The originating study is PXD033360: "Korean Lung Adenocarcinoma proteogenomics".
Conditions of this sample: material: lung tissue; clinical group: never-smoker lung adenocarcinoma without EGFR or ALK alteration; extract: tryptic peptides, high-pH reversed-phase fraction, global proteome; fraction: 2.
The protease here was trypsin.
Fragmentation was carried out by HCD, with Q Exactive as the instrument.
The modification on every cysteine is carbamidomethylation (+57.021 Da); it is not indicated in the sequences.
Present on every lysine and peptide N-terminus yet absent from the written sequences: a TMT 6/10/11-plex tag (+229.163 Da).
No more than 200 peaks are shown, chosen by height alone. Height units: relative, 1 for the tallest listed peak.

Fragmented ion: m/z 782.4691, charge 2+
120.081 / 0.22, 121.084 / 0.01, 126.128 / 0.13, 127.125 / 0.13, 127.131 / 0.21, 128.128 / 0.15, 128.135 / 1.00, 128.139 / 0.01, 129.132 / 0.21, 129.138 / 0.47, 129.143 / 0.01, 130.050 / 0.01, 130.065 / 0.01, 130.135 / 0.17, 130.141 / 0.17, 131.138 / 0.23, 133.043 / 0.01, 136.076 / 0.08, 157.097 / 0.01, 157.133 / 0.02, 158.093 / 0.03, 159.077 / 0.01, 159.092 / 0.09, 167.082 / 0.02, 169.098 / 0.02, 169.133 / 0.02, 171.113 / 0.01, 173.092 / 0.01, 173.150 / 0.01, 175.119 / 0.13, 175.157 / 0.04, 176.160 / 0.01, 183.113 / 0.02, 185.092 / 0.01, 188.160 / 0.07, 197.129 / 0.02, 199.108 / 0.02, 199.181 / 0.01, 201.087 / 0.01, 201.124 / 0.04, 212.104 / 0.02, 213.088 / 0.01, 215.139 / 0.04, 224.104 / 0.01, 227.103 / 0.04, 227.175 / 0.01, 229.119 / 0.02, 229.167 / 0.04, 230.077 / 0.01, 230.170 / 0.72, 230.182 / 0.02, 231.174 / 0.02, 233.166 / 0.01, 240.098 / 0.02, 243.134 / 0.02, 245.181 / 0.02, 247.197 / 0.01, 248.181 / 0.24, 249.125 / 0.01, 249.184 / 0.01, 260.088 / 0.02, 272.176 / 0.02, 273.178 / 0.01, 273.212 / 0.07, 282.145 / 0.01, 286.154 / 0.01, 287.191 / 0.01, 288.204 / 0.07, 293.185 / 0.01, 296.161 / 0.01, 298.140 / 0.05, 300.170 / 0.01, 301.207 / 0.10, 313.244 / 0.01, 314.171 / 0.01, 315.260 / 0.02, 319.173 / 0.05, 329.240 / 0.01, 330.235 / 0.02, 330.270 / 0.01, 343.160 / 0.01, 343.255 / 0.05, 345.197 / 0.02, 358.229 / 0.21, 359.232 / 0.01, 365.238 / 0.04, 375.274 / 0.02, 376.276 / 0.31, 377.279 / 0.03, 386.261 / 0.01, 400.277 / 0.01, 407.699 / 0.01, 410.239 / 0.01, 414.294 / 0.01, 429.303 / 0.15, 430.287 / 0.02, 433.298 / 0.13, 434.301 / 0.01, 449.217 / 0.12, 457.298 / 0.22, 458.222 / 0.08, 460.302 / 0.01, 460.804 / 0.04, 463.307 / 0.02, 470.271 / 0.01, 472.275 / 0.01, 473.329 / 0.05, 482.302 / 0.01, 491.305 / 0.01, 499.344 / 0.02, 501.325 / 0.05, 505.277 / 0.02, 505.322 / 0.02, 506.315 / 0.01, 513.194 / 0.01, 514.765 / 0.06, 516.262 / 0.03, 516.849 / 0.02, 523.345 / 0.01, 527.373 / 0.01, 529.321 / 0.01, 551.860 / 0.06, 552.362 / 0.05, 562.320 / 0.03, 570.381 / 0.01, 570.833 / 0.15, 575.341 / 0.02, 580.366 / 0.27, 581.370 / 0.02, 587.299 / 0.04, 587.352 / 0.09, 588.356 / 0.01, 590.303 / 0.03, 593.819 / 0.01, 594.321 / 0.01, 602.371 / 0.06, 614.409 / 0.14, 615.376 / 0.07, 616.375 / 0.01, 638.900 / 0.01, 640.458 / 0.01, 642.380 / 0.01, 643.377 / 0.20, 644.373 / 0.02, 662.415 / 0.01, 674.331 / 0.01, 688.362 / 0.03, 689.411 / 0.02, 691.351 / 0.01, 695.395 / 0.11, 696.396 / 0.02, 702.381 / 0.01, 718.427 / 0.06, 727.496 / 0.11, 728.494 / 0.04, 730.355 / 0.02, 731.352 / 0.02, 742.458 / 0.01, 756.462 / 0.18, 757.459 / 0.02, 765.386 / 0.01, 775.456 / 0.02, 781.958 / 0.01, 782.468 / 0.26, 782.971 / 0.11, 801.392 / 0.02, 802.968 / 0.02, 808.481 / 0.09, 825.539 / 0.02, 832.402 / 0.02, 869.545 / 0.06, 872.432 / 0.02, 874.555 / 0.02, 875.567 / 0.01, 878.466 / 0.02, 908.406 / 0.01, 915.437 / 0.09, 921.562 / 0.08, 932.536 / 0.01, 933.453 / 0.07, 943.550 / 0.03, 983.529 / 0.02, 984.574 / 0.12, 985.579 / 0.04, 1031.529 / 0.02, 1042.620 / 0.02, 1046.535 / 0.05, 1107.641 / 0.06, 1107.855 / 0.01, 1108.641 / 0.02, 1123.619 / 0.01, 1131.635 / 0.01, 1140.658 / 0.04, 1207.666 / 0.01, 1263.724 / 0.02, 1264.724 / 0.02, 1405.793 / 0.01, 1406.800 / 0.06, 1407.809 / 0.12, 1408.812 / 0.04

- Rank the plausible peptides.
  AGVWLIDFGK [99%]

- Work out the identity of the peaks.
  120.081  imm(F)
121.084  imm(F) isotope
126.128  tag reporter
127.125  tag reporter
127.131  tag reporter
128.128  tag reporter
128.135  tag reporter
128.139  tag reporter
129.132  tag reporter
129.138  tag reporter
129.143  tag reporter
130.135  tag reporter
130.141  tag reporter
131.138  tag reporter
159.092  imm(W)
230.170  tag ion
231.174  tag ion isotope
273.212  a1
301.207  b1
330.235  a2
358.229  b2
359.232  b2 isotope
376.276  y1
377.279  y1 isotope
429.303  a3
433.298  y2
434.301  y2 isotope
457.298  b3
580.366  y3
581.370  y3 isotope
643.377  b4
695.395  y4
696.396  y4 isotope
756.462  b5
757.459  b5 isotope
782.468  parent^2
782.971  parent^2 isotope
808.481  y5
869.545  b6
921.562  y6
984.574  b7
985.579  b7 isotope
1107.641  y7
1108.641  y7 isotope
1131.635  b8
1263.724  y9
1264.724  y9 isotope

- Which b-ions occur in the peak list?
  b1, b2, b3, b4, b5, b6, b7 and b8.

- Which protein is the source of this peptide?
  Inositol-trisphosphate 3-kinase A (ITPKA, P23677), residues 410 to 419.

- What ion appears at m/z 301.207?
  m/z 301.207 is labelled b1, which refers to the first residue (A), charge 1+.